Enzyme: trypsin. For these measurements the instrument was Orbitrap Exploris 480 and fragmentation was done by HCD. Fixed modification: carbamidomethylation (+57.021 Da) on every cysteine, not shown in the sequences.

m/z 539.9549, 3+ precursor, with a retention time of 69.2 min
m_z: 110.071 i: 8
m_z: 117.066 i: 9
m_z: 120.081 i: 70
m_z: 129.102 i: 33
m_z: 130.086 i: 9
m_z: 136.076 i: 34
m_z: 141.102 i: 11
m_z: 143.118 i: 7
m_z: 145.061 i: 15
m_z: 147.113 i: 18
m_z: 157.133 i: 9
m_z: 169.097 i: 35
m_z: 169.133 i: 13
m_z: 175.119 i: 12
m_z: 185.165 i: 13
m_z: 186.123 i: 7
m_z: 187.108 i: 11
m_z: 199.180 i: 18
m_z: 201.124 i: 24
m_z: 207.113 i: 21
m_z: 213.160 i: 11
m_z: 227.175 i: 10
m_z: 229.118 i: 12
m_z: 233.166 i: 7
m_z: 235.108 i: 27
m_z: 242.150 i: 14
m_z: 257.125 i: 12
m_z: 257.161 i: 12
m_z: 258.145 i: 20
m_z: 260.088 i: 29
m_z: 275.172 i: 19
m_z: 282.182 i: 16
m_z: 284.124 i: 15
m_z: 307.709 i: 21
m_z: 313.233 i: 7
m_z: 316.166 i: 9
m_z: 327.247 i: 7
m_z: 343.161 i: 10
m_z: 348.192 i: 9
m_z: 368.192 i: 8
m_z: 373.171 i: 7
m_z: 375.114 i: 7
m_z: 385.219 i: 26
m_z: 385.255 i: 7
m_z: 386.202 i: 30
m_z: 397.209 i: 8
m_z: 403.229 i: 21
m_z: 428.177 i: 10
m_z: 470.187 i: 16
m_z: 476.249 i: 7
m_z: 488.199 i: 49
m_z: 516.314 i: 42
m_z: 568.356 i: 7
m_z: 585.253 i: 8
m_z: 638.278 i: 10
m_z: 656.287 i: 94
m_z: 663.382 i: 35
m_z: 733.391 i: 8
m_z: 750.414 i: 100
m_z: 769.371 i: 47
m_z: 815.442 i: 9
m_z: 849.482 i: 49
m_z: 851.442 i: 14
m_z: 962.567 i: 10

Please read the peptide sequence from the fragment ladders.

The precursor is at m/z 539.9549, its charge is 3+, and its neutral mass is 1616.843 Da.

Stepping through the y ions from the C-terminus, beginning from water plus a proton (19.018):
y1 147.113: +128.095 = K
y2 275.172: +128.059 = Q
y3 403.229: +128.057 = Q
y4 516.314: +113.085 = L/I
y5 663.382: +147.068 = F
y6 750.414: +87.032 = S
y7 849.482: +99.068 = V
y8 962.567: +113.085 = L/I
Spacing between the final y ion and MH+: 655.28 = a gap of unknown composition

b ions: N-terminus first, starting mass one proton (1.007):
b2 145.061: +144.054 = a mass that would fit G + S
b3 260.088: +115.027 = D
b4 373.171: +113.083 = L/I
b5 488.199: +115.028 = D
b6 585.253: +97.054 = P
b7 656.287: +71.034 = A
b8 769.371: +113.084 = L/I

Result: [144.054]DLDPALVSFLQQK, incomplete where a mass is shown. Read L as L or I.

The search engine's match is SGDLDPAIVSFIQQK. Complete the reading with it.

The gap of 144.054 is SG, calculated 144.053.
Whole peptide: calculated 1616.841 Da, measured 1616.843.

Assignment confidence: 99%
Labelled peaks:
147.113	y1
275.172	y2
403.229	y3
516.314	y4
663.382	y5
750.414	y6
849.482	y7
962.567	y8
145.061	b2
260.088	b3
373.171	b4
488.199	b5
585.253	b6
656.287	b7
769.371	b8
129.102	y1-H2O
130.086	y1-NH3
257.161	y2-H2O
258.145	y2-NH3
385.219	y3-H2O
386.202	y3-NH3
733.391	y6-NH3
470.187	b5-H2O
638.278	b7-H2O
117.066	a2
141.102	PA-CO internal
169.097	PA internal
185.165	IV-CO internal
187.108	VS internal
201.124	DL-CO internal
207.113	SF-CO internal
213.160	IV internal
229.118	DL internal
235.108	SF internal
242.150	IQ internal
257.125	QQ internal
282.182	PAI internal
284.124	DPA internal
348.192	SFI internal
397.209	LDPA internal
476.249	SFIQ internal
120.081	immonium F